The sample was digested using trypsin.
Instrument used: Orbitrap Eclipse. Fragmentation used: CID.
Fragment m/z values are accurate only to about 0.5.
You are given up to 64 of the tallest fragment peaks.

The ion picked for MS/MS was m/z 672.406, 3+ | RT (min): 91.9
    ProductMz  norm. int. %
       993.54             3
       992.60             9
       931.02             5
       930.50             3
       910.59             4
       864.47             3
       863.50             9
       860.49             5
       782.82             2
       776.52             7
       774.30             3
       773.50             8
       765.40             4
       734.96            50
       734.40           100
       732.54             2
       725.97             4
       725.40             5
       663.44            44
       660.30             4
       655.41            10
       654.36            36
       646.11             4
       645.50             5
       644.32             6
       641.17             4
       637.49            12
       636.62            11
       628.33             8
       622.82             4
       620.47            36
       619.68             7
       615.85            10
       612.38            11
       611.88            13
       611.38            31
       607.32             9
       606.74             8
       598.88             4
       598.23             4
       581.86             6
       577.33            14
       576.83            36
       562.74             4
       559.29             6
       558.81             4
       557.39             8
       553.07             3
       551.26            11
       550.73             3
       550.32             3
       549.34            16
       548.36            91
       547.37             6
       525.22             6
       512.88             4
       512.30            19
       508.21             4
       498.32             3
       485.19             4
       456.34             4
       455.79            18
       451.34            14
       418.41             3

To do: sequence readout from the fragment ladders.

Neutral mass 2014.196 Da (precursor m/z 672.406, 3+).

The y ions, taken from the C-terminus, build up from water plus a proton (19.018):
y1 451.34: +432.32 = K(+304.21)
y2 548.36: +97.02 = P
y3 663.44: +115.08 = D
y4 776.52: +113.08 = L/I
y5 863.50: +86.98 = S
y6 992.60: +129.10 = E
Mass difference, last y ion to MH+: 1022.60 = an unassigned stretch

Starting from a proton (1.007), the b series reads from the N-terminus:
b1 418.41: +417.40 = L/I with the terminal +304.21
b ion 773.50: +355.09 = an unassigned stretch
b ion 910.59: +137.09 = H

b 910.59 plus y 992.60 differs from the neutral mass plus two protons by 113.02 = L/I

What the steps support is [TMTpro]-L[355.09]HLESLDPK[TMTpro]; they leave the rest open. I and L are not distinguished.

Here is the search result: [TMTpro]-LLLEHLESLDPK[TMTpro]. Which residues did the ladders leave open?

355.09: LLE, 355.211 by calculation
The peptide's calculated mass is 2014.196 Da.

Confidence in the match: secure, 99%
Peak labels: b1 (418.41), y1 (451.34), b5^2 (455.79), b6^2 (512.30), y2 (548.36), y2 M+1 (549.34), b7^2 (576.83), b8-H2O^2 (611.38), b8^2 (620.47), y3 (663.44), b10^2 (734.40), b4 (773.50), b4 M+1 (774.30), y4 (776.52), y5 (863.50), y5 M+1 (864.47), b5 (910.59), y6 (992.60), y6 M+1 (993.54)